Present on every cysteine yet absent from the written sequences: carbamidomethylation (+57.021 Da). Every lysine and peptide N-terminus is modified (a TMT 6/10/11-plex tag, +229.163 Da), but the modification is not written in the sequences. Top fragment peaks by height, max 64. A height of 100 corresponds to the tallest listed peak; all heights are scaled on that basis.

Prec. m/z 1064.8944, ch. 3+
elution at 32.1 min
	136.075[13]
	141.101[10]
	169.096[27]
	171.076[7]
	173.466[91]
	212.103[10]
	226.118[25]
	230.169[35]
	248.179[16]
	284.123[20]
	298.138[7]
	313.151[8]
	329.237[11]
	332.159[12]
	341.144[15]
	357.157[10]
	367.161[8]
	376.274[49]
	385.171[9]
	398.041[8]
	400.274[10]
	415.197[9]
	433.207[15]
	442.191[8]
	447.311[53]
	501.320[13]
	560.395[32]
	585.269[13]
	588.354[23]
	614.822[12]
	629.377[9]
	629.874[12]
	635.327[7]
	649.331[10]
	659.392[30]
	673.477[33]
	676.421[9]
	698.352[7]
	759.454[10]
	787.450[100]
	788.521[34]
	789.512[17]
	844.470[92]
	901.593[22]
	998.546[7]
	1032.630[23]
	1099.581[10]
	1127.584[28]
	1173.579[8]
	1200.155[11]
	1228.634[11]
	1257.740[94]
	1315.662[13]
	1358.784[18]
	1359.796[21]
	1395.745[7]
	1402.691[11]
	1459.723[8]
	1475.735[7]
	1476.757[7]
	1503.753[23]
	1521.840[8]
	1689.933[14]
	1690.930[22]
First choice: VATSAQGPGETSSTPAYTPQMLDLLAK
Estimated probability: 99%
PTMs: only the fixed ones | Calculated mass: 3191.6790 Da | Precursor error: -5.5 ppm | Explained intensity: 77% | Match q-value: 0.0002 | Protein: Signal peptidase complex subunit 2 (CTHT_0009190, G0S091) | Species: Chaetomium thermophilum | Measured neutral mass: 3191.661 Da
Peak annotations: 787.450 [b6] | 1257.740 [y9] | 844.470 [b7] | 447.311 [y2] | 376.274 [y1] | 230.169 [cleaved tag] | 673.477 [y4] | 560.395 [y3] | 659.392 [b5] | 1127.584 [b10] | 169.096 [int PA] | 226.118 [int PQ] | 588.354 [b4] | 1503.753 [b14] | 1032.630 [y7] | 1690.930 [y13 iso1] | 901.593 [y6] | 1359.796 [y10 iso1] | 284.123 [int PGE] | 1358.784 [y10] | 341.144 [int GPGE] | 433.207 [int TPAY] | 1689.933 [y13] | 136.075 [immonium Y] | 1315.662 [b12] | 501.320 [b3] | 585.269 [int PQMLD] | 629.874 [y9(2+) iso1] | 332.159 [int PAY] | 1228.634 [b11] | 329.237 [b1] | 1402.691 [b13] | 400.274 [b2] | 357.157 [int PQM] | 141.101 [int PA-CO] | 759.454 [a6] | 212.103 [int GPG] | 385.171 [int PGET] | 629.377 [y9(2+)] | 1521.840 [y11] | 998.546 [b9] | 698.352 [int PQMLDL]

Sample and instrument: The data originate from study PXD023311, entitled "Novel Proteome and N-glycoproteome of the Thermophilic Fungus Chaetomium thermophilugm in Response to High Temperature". The biological material was derived from Thermochaetoides thermophila. Sample conditions: strain: CGMCC 3.17990; material: mycelium; medium: CCM medium; time: 3 days growth; temperature: 30, 50 and 55 °C mixed in one TMT set; fraction: 10. Proteins were digested with trypsin. Acquired on Q Exactive Plus with HCD.